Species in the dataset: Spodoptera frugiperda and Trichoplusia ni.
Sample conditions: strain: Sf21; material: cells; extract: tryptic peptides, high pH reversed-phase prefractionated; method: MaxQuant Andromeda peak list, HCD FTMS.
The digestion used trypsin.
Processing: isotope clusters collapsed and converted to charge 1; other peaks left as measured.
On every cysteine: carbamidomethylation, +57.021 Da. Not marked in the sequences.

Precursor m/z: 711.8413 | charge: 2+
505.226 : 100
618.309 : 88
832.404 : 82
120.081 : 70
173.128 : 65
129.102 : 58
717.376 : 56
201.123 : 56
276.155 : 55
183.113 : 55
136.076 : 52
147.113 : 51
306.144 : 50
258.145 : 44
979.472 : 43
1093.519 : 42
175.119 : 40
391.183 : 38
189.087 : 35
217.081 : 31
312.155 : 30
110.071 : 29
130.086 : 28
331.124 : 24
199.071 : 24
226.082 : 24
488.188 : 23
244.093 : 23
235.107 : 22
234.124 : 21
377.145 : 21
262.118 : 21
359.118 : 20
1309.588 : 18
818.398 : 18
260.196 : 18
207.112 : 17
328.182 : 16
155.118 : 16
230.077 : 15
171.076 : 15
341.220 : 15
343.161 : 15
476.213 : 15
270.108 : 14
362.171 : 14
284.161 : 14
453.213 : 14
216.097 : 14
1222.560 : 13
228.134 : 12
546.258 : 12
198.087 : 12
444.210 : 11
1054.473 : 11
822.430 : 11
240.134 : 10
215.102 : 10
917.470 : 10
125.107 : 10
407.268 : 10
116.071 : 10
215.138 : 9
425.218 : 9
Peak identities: y1+ (147.113), y2+ (276.155), y3+ (391.183), y4+ (505.226), y5+ (618.309), y6+ (717.376), y7+ (832.404), y8+ (979.472), y9+ (1093.519), y10+ (1222.560), y11+ (1309.588), b2+ (201.123), b4+ (444.210), y1-H2O+ (129.102), y1-NH3+ (130.086), y2-H2O+ (258.145), b2-H2O+ (183.113), b3-H2O+ (312.155), a2+ (173.128), internal SE-CO (189.087), internal SE-H2O (199.071), internal DV (215.102), internal EN-CO (216.097), internal SE (217.081), internal EN-H2O (226.082), internal IN (228.134), internal ND (230.077), internal NF-CO (234.124), internal EN (244.093), internal NF (262.118), internal SEN (331.124), internal IND (343.161), internal NDE (359.118), internal FDV (362.171), internal NFD (377.145), internal NFDV (476.213), immonium F (120.081)
Putative peptide: LSENFDVINDEK - 99%
Bond coverage: 11 of 11
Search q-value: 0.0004